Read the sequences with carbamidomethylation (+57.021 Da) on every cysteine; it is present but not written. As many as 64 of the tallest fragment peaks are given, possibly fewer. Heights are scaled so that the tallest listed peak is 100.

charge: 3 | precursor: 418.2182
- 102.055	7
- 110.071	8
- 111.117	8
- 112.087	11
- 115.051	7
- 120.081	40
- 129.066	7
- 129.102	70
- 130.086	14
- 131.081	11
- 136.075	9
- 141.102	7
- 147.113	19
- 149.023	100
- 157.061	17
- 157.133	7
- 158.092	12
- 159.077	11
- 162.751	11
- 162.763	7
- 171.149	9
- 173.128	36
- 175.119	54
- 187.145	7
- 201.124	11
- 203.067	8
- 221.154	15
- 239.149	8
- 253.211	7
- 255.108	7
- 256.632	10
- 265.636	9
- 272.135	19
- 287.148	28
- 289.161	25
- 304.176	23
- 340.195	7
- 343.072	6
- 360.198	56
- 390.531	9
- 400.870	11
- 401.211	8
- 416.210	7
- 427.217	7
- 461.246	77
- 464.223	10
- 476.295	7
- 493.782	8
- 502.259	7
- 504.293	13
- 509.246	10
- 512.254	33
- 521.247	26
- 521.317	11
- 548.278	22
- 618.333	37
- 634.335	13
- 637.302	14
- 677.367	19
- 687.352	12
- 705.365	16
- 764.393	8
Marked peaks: 175.119 = y1, 289.161 = y2, 360.198 = y3, 461.246 = y4, 548.278 = y5, 304.176 = b2, 504.293 = b4, 618.333 = b5, 705.365 = b6, 158.092 = y1-NH3, 272.135 = y2-NH3, 265.636 = y5-H2O++, 287.148 = b2-NH3, 687.352 = b6-H2O, 476.295 = a4, 677.367 = a6, 173.128 = IS-CO internal, 201.124 = IS internal, 112.087 = imm. R-NH3, 120.081 = imm. F
What it could be:
1. FRISNSSTANR: 99%
Calculated mass: 1251.6320 Da
Error: +0.6 ppm
Taxon: Homo sapiens

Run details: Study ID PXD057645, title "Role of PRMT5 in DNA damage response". Organism: Homo sapiens. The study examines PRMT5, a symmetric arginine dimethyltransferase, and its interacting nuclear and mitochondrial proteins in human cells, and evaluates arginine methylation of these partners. Sample conditions: treatment: untreated. Proteins were cut into peptides with trypsin. Peptides were fragmented with HCD and the spectra were recorded on Orbitrap Exploris 240.